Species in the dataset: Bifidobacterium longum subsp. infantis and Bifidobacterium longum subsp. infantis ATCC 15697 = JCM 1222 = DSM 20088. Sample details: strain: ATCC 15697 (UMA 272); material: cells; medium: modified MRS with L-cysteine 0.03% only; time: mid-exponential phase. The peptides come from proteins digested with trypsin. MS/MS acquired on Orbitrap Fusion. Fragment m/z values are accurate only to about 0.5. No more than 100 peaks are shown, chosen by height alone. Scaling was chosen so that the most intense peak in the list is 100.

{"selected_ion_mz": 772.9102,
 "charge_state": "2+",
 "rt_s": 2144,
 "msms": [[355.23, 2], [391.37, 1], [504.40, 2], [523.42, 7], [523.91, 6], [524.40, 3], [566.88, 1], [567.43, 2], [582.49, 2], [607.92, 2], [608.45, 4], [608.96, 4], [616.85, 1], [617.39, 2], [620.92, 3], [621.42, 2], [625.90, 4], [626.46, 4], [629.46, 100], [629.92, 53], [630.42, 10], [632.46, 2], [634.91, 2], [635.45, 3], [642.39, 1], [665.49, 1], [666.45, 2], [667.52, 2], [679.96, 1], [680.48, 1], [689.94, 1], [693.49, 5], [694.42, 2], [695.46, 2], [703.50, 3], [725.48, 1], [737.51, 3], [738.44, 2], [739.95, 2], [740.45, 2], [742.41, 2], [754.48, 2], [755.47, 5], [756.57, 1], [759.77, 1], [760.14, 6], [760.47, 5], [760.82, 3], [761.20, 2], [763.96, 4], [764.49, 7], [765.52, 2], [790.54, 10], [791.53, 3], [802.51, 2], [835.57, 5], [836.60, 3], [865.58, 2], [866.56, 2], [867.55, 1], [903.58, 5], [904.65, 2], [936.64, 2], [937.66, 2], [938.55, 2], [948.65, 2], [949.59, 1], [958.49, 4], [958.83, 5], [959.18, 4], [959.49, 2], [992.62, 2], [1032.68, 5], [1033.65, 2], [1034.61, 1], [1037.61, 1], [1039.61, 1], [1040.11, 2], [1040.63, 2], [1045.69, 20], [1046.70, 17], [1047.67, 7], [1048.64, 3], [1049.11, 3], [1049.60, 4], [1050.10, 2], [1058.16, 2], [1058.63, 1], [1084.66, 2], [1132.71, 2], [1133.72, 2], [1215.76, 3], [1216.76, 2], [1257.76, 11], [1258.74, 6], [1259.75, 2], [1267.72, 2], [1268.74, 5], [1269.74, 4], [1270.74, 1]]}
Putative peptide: WTPQEISAQILMK [99%]
Chemical formula: C70H113N17O20S | Monoisotopic mass: 1543.8069 Da | Matched intensity: 33% | Bonds covered: 5 of 12 | From protein: Chaperone protein DnaK (dnaK, B7GT47) | Observed mass: 1543.806 Da | Stretches of unproven order: W1-T2, P3-Q4, A8-K13
Peak assignments:
629.46  y11²⁺
703.50  y6
737.51  b6-H2O
755.47  b6
756.57  b6 iso1
790.54  y7
791.53  y7 iso1
903.58  y8
904.65  y8 iso1
1032.68  y9
1033.65  y9 iso1
1257.76  y11
1258.74  y11 iso1